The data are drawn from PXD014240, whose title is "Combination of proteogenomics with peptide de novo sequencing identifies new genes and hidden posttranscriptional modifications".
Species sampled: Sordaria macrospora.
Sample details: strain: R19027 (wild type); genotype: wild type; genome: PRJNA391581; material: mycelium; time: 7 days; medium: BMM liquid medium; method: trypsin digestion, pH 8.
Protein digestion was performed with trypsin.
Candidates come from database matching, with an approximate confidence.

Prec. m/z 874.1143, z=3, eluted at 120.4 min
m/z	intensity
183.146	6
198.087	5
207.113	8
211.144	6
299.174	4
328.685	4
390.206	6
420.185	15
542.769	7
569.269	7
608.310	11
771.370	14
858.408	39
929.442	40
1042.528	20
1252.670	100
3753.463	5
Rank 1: SFNAIALAYMNTAPLLASYFASQR (probable)
Modified residues: none
Chemical formula: C120H182N30O34S
Precursor mass error: +2.1 ppm
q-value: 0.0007
Source protein: J domain-containing protein (SMACR_02255, A0A8S8ZEA3)
Taxon: Sordaria macrospora
Stretches of unproven order: S1-A4, I5-A13, P14-L15, F20-A21, S22-R24
Assigned peaks: 183.146 [internal PL-CO], 207.113 [a2], 211.144 [internal PL], 390.206 [y3], 420.185 [b4], 608.310 [y5], 771.370 [y6], 858.408 [y7], 929.442 [y8], 1042.528 [y9], 1252.670 [y11]